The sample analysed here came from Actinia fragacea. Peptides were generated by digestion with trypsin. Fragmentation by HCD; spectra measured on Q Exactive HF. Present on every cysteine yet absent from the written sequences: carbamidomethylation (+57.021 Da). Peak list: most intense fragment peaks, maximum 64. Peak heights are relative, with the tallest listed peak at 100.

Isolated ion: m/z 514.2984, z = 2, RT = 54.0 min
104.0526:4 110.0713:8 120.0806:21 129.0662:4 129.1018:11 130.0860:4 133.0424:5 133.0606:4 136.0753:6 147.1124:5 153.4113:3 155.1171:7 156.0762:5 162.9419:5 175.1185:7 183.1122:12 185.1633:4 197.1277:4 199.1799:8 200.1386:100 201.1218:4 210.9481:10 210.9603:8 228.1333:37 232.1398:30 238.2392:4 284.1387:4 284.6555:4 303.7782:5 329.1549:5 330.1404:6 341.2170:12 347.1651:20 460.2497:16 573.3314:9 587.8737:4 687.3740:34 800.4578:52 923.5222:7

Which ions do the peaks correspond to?
175.1185 -> y1 | 232.1398 -> y2 | 347.1651 -> y3 | 460.2497 -> y4 | 573.3314 -> y5 | 687.3740 -> y6 | 800.4578 -> y7 | 228.1333 -> b2 | 341.2170 -> b3 | 329.1549 -> y3-H2O | 330.1404 -> y3-NH3 | 200.1386 -> a2

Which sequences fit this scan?
NIINILN(+0.98)GR 99%

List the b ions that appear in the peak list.
b2 and b3.

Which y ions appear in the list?
y1, y2, y3, y4, y5, y6 and y7.